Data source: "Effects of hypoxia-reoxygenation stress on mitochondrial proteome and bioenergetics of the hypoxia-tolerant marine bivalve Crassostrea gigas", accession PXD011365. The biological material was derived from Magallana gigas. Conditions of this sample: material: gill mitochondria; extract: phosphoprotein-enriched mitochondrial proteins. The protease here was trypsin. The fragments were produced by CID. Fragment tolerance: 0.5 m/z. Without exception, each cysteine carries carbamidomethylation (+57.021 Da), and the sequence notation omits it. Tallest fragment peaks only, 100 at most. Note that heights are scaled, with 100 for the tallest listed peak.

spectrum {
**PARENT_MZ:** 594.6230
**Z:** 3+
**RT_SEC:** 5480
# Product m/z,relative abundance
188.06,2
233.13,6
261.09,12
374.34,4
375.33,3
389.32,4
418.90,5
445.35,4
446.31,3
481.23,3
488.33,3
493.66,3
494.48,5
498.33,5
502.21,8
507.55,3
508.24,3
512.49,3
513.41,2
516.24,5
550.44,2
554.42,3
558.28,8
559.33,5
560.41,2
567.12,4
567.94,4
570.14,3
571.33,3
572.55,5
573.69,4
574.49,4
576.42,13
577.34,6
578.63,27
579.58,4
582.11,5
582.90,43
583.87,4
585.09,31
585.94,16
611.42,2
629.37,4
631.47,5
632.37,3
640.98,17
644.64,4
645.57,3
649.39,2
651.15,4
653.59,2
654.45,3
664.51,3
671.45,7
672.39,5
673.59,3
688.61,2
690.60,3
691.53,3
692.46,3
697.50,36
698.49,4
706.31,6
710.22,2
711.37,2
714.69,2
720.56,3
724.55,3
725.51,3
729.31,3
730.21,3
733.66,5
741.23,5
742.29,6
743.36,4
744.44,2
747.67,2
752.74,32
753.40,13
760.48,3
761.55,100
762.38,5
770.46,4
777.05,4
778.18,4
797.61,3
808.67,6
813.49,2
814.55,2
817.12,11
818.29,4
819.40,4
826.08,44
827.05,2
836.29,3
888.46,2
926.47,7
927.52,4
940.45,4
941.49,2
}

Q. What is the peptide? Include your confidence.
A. MEQLEQNMFNELKK
Match probability: 99%
Close rivals: n/a

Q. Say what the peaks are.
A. y12 2+ at 761.55, y13 2+ at 826.08, y11 2+ at 697.50, y10 2+ at 640.98, y9 2+ or b9 2+ at 576.42, b2 at 261.09, y13-H2O 2+ at 817.12, b4 at 502.21

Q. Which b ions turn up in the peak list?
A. b2 and b4.

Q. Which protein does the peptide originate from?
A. GTPase IMAP family member 4 (CGI_10000709, K1PF90), residues 299 to 312.